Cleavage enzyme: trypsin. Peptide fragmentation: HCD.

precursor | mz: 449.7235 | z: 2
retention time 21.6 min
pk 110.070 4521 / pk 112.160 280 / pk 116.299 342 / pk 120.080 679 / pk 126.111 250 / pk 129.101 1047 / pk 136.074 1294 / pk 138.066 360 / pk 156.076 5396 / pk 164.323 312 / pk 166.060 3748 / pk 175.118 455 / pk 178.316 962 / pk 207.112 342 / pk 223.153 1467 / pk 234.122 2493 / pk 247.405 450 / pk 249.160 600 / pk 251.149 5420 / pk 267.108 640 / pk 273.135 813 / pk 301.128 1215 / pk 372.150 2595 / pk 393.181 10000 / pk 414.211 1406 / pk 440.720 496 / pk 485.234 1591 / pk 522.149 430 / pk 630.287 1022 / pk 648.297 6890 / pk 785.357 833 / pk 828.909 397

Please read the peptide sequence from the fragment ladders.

With m/z 449.7235 and charge 2+, the precursor has a neutral mass of 897.432 Da.

Here is the y series, read from the C-terminus and starting from water plus a proton (19.018):
y1 156.076: +137.058 = H
y3 372.150: +216.074 = a gap, perhaps D + T, or E + S
y4 485.234: +113.084 = L/I
y5 648.297: +163.063 = Y
y6 785.357: +137.060 = H
From the final y ion to the full peptide (MH+): 113.08 = L/I

For the b series, read from the N-terminus and start from a proton (1.007):
b2 251.149: +250.142 = a gap, perhaps H + L/I
b3 414.211: +163.062 = Y

These steps get as far as LHYL{216.074}H, leaving the gaps open. Read L as L or I.

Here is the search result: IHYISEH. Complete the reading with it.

- SE: calculated 216.075, observed 216.074
Whole peptide: calculated 897.434 Da, measured 897.432.

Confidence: high
Ions assigned:
H immonium: 110.070
Y immonium: 136.074
y1-H2O+: 138.066
y1+: 156.076
a2+: 223.153
b2+: 251.149
y2-H2O+: 267.108
internal-HY-CO: 273.135
internal-HY: 301.128
y3+: 372.150
y6++: 393.181
b3+: 414.211
precursor-H2O++: 440.720
y4+: 485.234
y5-H2O+: 630.287
y5+: 648.297
y6+: 785.357